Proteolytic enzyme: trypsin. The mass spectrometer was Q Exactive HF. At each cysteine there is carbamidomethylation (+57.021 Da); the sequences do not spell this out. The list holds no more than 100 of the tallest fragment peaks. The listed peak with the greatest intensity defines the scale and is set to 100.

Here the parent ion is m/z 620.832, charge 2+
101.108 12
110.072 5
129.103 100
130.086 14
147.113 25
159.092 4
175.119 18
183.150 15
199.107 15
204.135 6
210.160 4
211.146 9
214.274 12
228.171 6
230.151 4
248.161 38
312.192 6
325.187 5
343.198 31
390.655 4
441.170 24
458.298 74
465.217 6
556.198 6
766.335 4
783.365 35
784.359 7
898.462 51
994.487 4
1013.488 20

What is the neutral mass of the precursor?
Evaluating 2 × (m/z − 1.00728) gives 1239.649 Da.

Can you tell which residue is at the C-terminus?
Lysine [K].

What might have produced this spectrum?
KVDPNNDPLTK
How sure: high
Also possible: none

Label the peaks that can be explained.
101.108 a1
129.103 y1-H2O
130.086 y1-NH3
147.113 y1
210.160 b2-H2O
211.146 b2-NH3
228.171 b2
230.151 y2-H2O
248.161 y2
312.192 internal-PLT
325.187 b3-H2O
343.198 b3
441.170 internal-DPNN
458.298 y4
766.335 b7-NH3
783.365 b7
898.462 y8
1013.488 y9